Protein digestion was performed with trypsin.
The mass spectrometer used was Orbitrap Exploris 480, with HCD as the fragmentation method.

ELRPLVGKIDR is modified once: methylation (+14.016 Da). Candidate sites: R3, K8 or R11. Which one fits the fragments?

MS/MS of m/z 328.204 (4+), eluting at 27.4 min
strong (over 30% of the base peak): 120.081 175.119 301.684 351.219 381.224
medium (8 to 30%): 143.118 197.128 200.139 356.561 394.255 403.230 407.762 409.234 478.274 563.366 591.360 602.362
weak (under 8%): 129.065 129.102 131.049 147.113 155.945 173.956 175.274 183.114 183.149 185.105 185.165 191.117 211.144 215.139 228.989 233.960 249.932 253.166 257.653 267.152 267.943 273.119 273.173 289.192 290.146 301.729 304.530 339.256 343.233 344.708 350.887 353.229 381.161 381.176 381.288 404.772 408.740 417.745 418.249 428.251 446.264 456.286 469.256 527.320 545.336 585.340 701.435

Putting the modification on K8 matches y1 at 175.119, y2 at 290.146 and y3 at 403.230; putting it on R11 does not. K8 accounts for y5(2+) at 301.684, y6(2+) at 351.219 and y7(2+) at 407.762, which R3 cannot do. The modification resides on K8; written in full, ELRPLVGK(me)IDR.

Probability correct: 0.90
Fragment assignments:
| m/z | ion |
|---|---|
| 175.119 | y1 |
| 183.149 | PL-28 internal |
| 191.117 | b3-18(2+) |
| 200.139 | GK(me) internal |
| 211.144 | PL internal |
| 215.139 | a2 |
| 273.119 | y2-17 |
| 273.173 | y4(2+) |
| 290.146 | y2 |
| 301.684 | y5(2+) |
| 304.530 | y8(3+) |
| 351.219 | y6(2+) |
| 356.561 | y9(3+) |
| 381.224 | b3-18 |
| 394.255 | y10(3+) |
| 403.230 | y3 |
| 407.762 | y7(2+) |
| 428.251 | GK(me)ID internal |
| 456.286 | y8(2+) |
| 478.274 | b4-18 |
| 545.336 | y4 |
| 585.340 | y5-17 |
| 591.360 | b5-18 |
| 602.362 | y5 |
| 701.435 | y6 |